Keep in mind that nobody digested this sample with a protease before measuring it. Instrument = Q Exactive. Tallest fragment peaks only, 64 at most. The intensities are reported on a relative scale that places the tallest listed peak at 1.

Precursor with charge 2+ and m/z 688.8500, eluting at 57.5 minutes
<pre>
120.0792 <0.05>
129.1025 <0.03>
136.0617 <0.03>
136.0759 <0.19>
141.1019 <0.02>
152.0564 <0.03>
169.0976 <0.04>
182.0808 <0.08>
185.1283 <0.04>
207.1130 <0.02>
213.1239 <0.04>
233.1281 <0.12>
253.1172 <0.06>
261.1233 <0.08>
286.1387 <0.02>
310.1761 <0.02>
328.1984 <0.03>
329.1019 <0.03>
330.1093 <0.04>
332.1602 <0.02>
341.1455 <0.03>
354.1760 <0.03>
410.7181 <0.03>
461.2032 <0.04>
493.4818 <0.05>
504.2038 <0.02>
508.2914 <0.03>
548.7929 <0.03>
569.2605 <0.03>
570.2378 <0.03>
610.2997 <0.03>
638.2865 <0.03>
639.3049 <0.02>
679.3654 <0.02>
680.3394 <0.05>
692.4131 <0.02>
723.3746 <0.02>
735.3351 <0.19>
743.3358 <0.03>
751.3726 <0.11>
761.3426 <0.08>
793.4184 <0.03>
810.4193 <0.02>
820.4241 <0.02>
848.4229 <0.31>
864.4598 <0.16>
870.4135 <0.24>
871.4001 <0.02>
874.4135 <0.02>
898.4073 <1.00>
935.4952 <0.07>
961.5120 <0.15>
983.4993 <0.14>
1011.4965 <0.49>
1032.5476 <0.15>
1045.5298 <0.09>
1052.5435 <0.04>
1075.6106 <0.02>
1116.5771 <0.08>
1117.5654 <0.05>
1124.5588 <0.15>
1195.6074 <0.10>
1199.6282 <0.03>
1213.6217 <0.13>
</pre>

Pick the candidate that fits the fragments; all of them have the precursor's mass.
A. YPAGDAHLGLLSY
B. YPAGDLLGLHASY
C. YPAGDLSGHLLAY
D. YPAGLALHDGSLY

C
Matched b and y fragment ions: 8 for A, 8 for B, 13 for C and 7 for D.

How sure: almost certain, 99%
Labelled peaks: y1+ 182.0808 | y2+ 253.1172 | y10+ 1045.5298 | y11+ 1116.5771 | y12+ 1213.6217 | b2+ 261.1233 | b3+ 332.1602 | b5+ 504.2038 | b8+ 761.3426 | b9+ 898.4073 | b10+ 1011.4965 | b11+ 1124.5588 | b12+ 1195.6074 | b8-H2O+ 743.3358 | a2+ 233.1281 | a9+ 870.4135 | a10+ 983.4993 | parent-NH3++ 680.3394 | int PA-CO 141.1019 | int PA 169.0976 | int LA 185.1283 | int GDL 286.1387 | int PAGD 341.1455 | Y immonium 136.0759